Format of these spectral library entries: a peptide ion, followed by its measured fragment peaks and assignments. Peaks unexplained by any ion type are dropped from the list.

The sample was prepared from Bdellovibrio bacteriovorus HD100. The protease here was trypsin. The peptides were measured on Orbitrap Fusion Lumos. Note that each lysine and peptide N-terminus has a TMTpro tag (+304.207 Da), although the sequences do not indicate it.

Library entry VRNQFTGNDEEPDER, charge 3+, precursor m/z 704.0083
175.119|21 y1
213.087|4 int(PD)
304.161|100 y2
342.128|4 int(EPD)
404.283|5 b1
499.212|5 y4-NH3
516.239|24 y4
554.312|6 b7 2+
645.284|9 y5
657.398|4 b3-NH3
660.333|5 b9-NH3 2+
668.847|33 b9 2+
733.370|24 b10 2+
774.323|16 y6
785.458|7 b4-NH3
797.892|18 b11 2+
889.354|4 y7
895.418|7 b13-NH3 2+
903.930|26 b13 2+
1060.410|7 y9
1161.464|7 y10
1308.529|5 y11
1336.697|4 b9
Confidence: very high

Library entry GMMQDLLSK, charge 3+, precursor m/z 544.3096
201.123|7 int(LS)
244.093|16 int(QD)
305.215|9 intact tag
362.236|19 b1
375.133|7 int(MQD)
451.320|39 y1
465.283|8 a2
493.276|73 b2
538.352|100 y2
596.319|6 a3
624.316|39 b3
651.437|32 y3
752.376|9 b4
867.402|92 b5
980.490|7 b6
Confidence: very high

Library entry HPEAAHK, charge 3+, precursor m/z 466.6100
110.071|35 imm H
227.103|16 int(PE)
294.694|55 y2 2+
298.140|18 int(PEA)
305.215|26 intact tag
334.689|48 b3 2+
365.731|13 y4 2+
370.207|30 b4 2+
405.727|13 b5 2+
414.280|35 a1
442.274|100 b1
451.321|81 y1
478.779|26 y6 2+
588.382|40 y2
659.418|14 y3
668.370|16 b3
730.454|11 y4
739.406|22 b4
810.445|19 b5
956.552|21 y6
Confidence: very high

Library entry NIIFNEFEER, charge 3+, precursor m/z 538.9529
120.080|25 imm F
175.119|10 y1
244.093|4 int(NE)
262.118|4 int(FN)
287.135|3 y2-NH3
304.161|13 y2
391.160|6 int(FNE)
391.261|3 a1
415.192|2 y3-H2O
419.257|74 b1
433.203|8 y3
504.345|27 a2
532.340|100 b2
580.271|20 y4
617.431|3 a3
645.424|28 b3
691.305|4 y5-H2O
709.314|11 y5
792.492|4 b4
806.329|7 y6-NH3
823.355|23 y6
953.399|12 y7-NH3
970.424|41 y7
1083.507|2 y8
Confidence: very high

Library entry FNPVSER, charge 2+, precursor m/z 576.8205
305.213|35 intact tag
424.289|14 a1
452.283|23 b1
566.325|100 b2
570.289|28 y5-NH3
587.317|31 y5
684.334|14 y6-NH3
762.450|18 b4
832.451|32 b5-NH3
Confidence: high

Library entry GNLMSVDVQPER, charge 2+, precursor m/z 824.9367
175.119|16 y1
302.134|3 int(SVD)
305.214|4 intact tag
362.235|5 b1
384.187|24 y3-NH3
401.214|15 y3
476.280|12 b2
529.272|7 y4
561.368|5 a3
589.364|15 b3
628.341|100 y5
720.401|16 b4
743.367|7 y6
807.434|10 b5
815.929|7 precursor-H2O 2+
816.418|12 precursor-NH3 2+
906.503|5 b6
929.469|11 y8
1021.530|39 b7
1060.509|12 y9
1120.594|7 b8
1173.589|8 y10
1248.657|13 b9
1287.641|7 y11
Confidence: very high